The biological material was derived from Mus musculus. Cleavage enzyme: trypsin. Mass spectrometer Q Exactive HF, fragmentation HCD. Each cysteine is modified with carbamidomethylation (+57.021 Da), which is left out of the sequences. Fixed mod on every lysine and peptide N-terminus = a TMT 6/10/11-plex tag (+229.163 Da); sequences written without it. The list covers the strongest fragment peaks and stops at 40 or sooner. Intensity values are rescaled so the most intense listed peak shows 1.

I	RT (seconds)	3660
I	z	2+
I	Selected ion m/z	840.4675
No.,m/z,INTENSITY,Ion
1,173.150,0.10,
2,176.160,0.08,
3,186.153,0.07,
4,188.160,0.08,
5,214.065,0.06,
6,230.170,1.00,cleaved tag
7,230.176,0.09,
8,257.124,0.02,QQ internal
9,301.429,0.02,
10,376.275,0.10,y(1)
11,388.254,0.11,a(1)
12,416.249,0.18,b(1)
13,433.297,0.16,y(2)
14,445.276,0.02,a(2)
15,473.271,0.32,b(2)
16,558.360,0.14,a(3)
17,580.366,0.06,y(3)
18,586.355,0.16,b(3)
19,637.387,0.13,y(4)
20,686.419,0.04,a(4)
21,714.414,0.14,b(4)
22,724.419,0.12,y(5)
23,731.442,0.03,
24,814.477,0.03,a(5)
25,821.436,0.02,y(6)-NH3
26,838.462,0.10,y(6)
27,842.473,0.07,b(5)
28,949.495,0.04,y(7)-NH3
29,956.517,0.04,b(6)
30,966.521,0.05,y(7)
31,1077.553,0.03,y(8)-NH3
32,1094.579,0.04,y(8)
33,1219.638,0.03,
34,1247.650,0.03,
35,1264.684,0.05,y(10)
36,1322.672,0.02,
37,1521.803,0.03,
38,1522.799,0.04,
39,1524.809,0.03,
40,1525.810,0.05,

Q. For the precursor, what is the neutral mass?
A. 1678.920 Da [(m/z − 1.00728) × 2].

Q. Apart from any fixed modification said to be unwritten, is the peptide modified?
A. No modification to report.

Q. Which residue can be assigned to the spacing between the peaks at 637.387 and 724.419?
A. With a residue mass of 87.032, serine (S) matches the gap of 87.032.

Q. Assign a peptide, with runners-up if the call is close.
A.
- WGIQQNSGFGK | confident, 99%

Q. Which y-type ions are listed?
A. y1, y2, y3, y4, y5, y6, y7, y8 and y10.